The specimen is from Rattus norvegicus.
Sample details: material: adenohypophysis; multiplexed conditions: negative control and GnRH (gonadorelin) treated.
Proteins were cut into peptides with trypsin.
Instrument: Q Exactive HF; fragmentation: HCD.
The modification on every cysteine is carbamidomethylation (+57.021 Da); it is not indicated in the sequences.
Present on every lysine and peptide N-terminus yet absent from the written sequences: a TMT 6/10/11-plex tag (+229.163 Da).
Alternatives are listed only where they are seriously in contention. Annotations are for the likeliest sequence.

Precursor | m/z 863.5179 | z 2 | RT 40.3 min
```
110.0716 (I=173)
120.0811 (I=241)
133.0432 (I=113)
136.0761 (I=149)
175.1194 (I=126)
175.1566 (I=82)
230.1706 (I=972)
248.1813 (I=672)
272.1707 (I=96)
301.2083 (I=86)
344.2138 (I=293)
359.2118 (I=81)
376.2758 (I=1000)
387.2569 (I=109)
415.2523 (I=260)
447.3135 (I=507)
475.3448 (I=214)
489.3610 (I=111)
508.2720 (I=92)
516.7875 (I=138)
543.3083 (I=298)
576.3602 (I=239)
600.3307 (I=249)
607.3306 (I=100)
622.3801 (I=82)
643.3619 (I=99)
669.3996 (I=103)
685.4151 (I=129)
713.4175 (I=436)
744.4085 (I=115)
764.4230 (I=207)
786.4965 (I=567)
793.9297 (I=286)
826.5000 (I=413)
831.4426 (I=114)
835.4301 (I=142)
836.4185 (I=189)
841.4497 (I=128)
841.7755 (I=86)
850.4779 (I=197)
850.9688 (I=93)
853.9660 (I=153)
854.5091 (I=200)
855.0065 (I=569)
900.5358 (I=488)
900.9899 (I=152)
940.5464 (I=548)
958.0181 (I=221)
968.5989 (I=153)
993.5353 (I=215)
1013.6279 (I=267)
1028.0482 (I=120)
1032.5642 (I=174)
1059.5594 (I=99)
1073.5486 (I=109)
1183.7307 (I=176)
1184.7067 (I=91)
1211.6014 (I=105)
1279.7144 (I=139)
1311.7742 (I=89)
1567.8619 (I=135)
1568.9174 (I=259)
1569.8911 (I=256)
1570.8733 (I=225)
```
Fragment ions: 376.2758 -> y1, 447.3135 -> y2, 576.3602 -> y3, 786.4965 -> y5, 900.5358 -> y6, 1013.6279 -> y7, 1183.7307 -> y9, 1311.7742 -> y10, 344.2138 -> b1, 415.2523 -> b2, 543.3083 -> b3, 600.3307 -> b4, 713.4175 -> b5, 826.5000 -> b6, 940.5464 -> b7, 1279.7144 -> b10, 387.2569 -> a2, 854.5091 -> parent-H2O 2+, 855.0065 -> parent-NH3 2+, 230.1706 -> tag ion
What it could be:
- NAQGIINPIEAK - 0.99
Modifications: only the fixed ones; Chemical formula: C71[13C]8H134N18[15N]2O22; Calculated mass: 1725.0191 Da; Bond coverage: 10 of 11; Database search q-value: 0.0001; Neutral mass: 1725.021 Da